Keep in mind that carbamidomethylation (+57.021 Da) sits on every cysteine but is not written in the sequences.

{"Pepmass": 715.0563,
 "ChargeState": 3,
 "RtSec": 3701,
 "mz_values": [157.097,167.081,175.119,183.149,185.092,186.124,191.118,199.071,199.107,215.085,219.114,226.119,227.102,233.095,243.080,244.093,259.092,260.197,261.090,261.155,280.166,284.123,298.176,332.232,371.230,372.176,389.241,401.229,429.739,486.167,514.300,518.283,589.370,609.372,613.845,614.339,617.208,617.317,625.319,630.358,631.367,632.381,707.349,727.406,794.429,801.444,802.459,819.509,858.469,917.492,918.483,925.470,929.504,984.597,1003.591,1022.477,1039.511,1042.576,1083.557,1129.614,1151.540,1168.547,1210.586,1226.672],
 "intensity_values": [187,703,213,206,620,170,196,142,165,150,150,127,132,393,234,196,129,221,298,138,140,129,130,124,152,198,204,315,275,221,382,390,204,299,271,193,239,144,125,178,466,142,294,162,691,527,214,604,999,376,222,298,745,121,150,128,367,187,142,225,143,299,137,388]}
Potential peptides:
1. VKAQS[Phospho]LPLPSLAGPDASVGKK, probability 0.90
Formula: C92H160N25O31P
Bonds covered: 9 of 20
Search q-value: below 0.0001
Source protein: Spectrin beta chain (Sptb, Q3UGX2)
Protein positions: 2296-2316
Taxon: Mus musculus
Neutral mass: 2142.147 Da
Order not fixed by the main ion series: V1-L6, P7-L8, P14-D15, A16-V18, G19-K21
Identified fragments: 226.119 = internal AGP; 280.166 = internal LPS-H2O; 284.123 = internal PDA; 298.176 = internal LPS; 332.232 = y3; 401.229 = y8^2; 429.739 = y9^2; 589.370 = y6; 609.372 = b6-H3PO4; 613.845 = y13^2; 707.349 = b6; 801.444 = y8; 819.509 = b8-H3PO4; 858.469 = y9; 917.492 = b8; 929.504 = y10; 1003.591 = b10-H3PO4; 1042.576 = y11; 1083.557 = b10-H2O; 1129.614 = y12; 1226.672 = y13

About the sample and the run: Species: Mus musculus. Mice were injected in the cortex or striatum with mouse alpha-synuclein preformed fibrils (PFFs) or monomeric alpha-synuclein as control to model early synucleinopathy. Phosphoproteomics of sensorimotor cortex homogenates 3 months post-injection compares PFF- versus monomer-injected animals for each injection site. Digestion: trypsin. Acquired on Orbitrap Fusion Lumos with HCD.